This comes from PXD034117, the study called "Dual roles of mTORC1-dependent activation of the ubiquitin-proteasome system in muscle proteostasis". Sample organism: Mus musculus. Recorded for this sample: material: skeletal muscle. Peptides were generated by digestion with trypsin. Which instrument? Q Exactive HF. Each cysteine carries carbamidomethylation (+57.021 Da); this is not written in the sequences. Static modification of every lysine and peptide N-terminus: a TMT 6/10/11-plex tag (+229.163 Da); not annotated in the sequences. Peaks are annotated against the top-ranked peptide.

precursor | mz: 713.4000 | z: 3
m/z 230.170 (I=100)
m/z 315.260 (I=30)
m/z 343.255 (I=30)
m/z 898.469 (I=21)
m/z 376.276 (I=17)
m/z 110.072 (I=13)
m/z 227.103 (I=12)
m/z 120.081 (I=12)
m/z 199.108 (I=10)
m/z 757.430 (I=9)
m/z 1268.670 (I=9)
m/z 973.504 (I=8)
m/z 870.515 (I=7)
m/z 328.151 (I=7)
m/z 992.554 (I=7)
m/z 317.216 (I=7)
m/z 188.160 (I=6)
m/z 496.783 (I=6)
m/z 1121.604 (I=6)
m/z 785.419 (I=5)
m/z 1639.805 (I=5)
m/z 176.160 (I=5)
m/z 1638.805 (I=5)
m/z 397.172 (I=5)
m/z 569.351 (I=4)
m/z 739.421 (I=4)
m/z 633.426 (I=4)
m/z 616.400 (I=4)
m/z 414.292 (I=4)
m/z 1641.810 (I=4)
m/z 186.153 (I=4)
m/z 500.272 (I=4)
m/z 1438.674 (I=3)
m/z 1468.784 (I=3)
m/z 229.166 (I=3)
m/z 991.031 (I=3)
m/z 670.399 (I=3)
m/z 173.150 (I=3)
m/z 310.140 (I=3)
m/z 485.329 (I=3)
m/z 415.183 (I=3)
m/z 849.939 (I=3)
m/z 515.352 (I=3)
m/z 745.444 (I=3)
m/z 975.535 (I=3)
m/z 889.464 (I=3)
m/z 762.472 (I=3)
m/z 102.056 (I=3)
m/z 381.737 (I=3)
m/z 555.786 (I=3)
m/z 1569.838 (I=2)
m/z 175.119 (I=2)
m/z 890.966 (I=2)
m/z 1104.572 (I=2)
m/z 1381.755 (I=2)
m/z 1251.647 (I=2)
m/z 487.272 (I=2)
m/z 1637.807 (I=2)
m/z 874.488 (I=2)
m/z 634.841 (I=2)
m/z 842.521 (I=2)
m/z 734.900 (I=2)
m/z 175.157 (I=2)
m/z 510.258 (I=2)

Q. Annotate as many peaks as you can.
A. 376.276 = y1 | 633.426 = y3 | 317.216 = y3²⁺ | 762.472 = y4 | 381.737 = y4²⁺ | 992.554 = y6 | 496.783 = y6²⁺ | 1121.604 = y7 | 1268.670 = y8 | 634.841 = y8²⁺ | 1381.755 = y9 | 1468.784 = y10 | 734.900 = y10²⁺ | 1569.838 = y11 | 785.419 = y11²⁺ | 849.939 = y12²⁺ | 898.469 = y13²⁺ | 343.255 = b1 | 569.351 = b3 | 670.399 = b4 | 757.430 = b5 | 870.515 = b6 | 515.352 = y2-NH3 | 616.400 = y3-NH3 | 745.444 = y4-NH3 | 874.488 = y5-NH3 | 975.535 = y6-NH3 | 1104.572 = y7-NH3 | 1251.647 = y8-NH3 | 889.464 = y13-H2O²⁺ | 739.421 = b5-H2O | 315.260 = a1 | 842.521 = a6 | 199.108 = int PE-CO | 227.103 = int PE | 310.140 = int PET-H2O | 328.151 = int PET | 415.183 = int PETS | 102.056 = E immonium | 120.081 = F immonium | 230.170 = cleaved tag

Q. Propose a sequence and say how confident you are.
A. LPETSLFETEETRK
Posterior probability: 99%